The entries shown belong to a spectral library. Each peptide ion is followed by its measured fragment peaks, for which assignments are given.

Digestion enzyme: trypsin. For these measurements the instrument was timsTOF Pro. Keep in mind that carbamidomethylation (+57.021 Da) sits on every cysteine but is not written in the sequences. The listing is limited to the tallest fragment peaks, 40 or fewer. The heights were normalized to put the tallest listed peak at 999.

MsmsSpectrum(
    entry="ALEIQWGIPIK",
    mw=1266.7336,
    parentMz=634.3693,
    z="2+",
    ions={1084.593: 222, 1083.619: (204, "y9"), 977.549: 226, 976.563: 412, 954.572: (465, "y8"), 911.533: 522, 911.494: (265, "b8"), 880.506: 166, 880.425: 190, 841.483: (921, "y7"), 834.421: 195, 831.459: 209, 828.483: 193, 798.444: 999, 780.393: (346, "b7-H2O"), 766.428: 604, 714.427: 357, 713.432: (301, "y6"), 710.440: 194, 707.280: 212, 656.111: 172, 577.205: 306, 576.243: 248, 528.351: 424, 527.355: (219, "y5"), 521.707: 225, 514.102: 188, 488.796: 174, 488.284: 364, 477.698: 212, 470.328: (184, "y4"), 464.768: 174, 457.260: 212, 428.241: 219, 412.235: 183, 403.213: 227, 379.181: 163, 357.239: 739, 340.234: 268, 316.146: 184}
)
Reliability: 0.99